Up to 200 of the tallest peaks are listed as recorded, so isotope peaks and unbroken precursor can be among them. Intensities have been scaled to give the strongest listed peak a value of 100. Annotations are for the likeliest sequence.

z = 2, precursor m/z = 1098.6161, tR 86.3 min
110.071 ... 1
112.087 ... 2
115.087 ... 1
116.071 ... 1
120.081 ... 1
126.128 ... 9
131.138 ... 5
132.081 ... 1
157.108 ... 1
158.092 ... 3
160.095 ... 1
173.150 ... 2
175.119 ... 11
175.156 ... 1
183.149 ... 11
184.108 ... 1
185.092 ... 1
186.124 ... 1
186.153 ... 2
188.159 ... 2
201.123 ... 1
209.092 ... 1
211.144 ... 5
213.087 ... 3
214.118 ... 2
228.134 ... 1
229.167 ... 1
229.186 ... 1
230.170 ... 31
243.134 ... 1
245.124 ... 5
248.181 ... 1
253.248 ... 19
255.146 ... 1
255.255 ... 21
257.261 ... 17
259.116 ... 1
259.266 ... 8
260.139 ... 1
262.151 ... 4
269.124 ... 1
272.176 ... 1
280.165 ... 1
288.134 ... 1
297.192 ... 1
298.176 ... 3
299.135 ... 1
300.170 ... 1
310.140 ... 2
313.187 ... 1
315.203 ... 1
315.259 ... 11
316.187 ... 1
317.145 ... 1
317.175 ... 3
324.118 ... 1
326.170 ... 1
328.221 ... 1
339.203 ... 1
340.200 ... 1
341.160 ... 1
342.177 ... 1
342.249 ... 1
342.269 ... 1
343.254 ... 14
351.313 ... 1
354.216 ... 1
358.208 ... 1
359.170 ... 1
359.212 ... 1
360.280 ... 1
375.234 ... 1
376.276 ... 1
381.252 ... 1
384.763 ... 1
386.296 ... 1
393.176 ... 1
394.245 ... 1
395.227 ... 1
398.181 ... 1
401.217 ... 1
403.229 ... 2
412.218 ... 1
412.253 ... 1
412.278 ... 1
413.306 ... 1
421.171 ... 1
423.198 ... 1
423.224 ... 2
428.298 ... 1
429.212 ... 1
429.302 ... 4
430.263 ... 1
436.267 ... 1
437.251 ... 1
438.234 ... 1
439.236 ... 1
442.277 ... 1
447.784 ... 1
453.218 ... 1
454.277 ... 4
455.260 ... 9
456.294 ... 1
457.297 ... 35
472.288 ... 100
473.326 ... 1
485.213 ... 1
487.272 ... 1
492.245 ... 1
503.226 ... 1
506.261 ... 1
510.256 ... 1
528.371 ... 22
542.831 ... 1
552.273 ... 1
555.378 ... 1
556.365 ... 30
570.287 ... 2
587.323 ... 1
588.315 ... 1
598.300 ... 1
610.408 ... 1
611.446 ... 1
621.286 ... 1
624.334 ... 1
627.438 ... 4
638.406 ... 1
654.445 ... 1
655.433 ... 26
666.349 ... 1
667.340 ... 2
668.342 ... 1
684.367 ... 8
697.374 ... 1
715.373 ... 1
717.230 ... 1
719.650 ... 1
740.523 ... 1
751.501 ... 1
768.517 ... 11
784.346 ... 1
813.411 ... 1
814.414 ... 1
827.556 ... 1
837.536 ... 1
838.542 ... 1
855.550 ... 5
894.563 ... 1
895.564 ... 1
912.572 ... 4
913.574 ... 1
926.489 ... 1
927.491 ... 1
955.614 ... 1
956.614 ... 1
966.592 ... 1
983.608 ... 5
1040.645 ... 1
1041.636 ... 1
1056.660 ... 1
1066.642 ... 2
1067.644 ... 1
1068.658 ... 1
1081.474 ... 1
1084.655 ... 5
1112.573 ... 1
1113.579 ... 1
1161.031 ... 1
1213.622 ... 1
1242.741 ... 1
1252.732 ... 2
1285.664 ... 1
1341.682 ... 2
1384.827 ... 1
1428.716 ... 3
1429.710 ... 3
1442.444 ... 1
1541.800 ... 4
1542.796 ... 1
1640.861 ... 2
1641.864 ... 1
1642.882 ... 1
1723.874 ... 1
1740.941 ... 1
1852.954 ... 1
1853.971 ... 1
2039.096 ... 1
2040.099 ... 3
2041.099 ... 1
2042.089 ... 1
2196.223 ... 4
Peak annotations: 175.119 y1, 262.151 y2, 375.234 y3, 472.288 y4, 684.367 y6, 813.411 y7, 926.489 y8, 1112.573 y9, 1213.622 y10, 1341.682 y12, 1428.716 y13, 1541.800 y14, 1640.861 y15, 1853.971 y17, 343.254 b1, 457.297 b2, 556.365 b3, 655.433 b4, 768.517 b5, 855.550 b6, 912.572 b7, 983.608 b8, 1084.655 b9, 157.108 y1-H2O, 158.092 y1-NH3, 245.124 y2-NH3, 358.208 y3-NH3, 454.277 y4-H2O, 455.260 y4-NH3, 570.287 y5-NH3, 667.340 y6-NH3, 638.406 b4-NH3, 837.536 b6-H2O, 894.563 b7-H2O, 1066.642 b9-H2O, 1252.732 b10-H2O, 315.259 a1, 429.302 a2, 528.371 a3, 627.438 a4, 740.523 a5, 827.556 a6, 955.614 a8, 1056.660 a9, 2196.223 prec, 183.149 internal-PI-CO, 185.092 internal-PD-CO, 186.124 internal-NV-CO, 201.123 internal-LS, 211.144 internal-PI, 213.087 internal-PD, 214.118 internal-NV, 243.134 internal-LE, 260.139 internal-TW-CO, 272.176 internal-WL-CO, 280.165 internal-PIS-H2O, 288.134 internal-TW, 298.176 internal-PIS, 300.170 internal-WL, 310.140 internal-PDP, 313.187 internal-NVV, 317.145 internal-SGAT, 326.170 internal-DPI, 341.160 internal-ATW-H2O, 359.170 internal-ATW, 401.217 internal-TWL, 423.224 internal-PDPI, 429.212 internal-WLE, 510.256 internal-PDPIS, 112.087 immonium R-NH3, 230.170 cleaved tag, 126.128 reporter ion, 131.138 reporter ion, 359.212 y3-NH3 isotope, 668.342 y6-NH3 isotope, 814.414 y7 isotope, 838.542 b6-H2O isotope, 895.564 b7-H2O isotope, 913.574 b7 isotope, 927.491 y8 isotope, 956.614 a8 isotope, 1067.644 b9-H2O isotope, 1113.579 y9 isotope, 1429.710 y13 isotope, 1542.796 y14 isotope, 1641.864 y15 isotope
Likeliest peptide: (tmt)-LNVVLSGATWLEPDPISR
Confidence: high
Elemental formula: C97[13C]4H163N24[15N]O29
Calculated mass: 2195.2153 Da
Precursor error: +1.1 ppm
Matched intensity: 77%
Bond coverage: 16 of 17
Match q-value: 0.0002
Protein: Protein DJ-1 D (KIW84_054138, A0A9D4WV12)
Neutral mass: 2195.218 Da

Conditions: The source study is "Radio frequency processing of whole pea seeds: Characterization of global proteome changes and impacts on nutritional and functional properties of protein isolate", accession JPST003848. The biological material was derived from Lathyrus oleraceus subsp. oleraceus. Sample details: material: seed protein isolate. enzyme=trypsin. Acquisition was done on Q Exactive.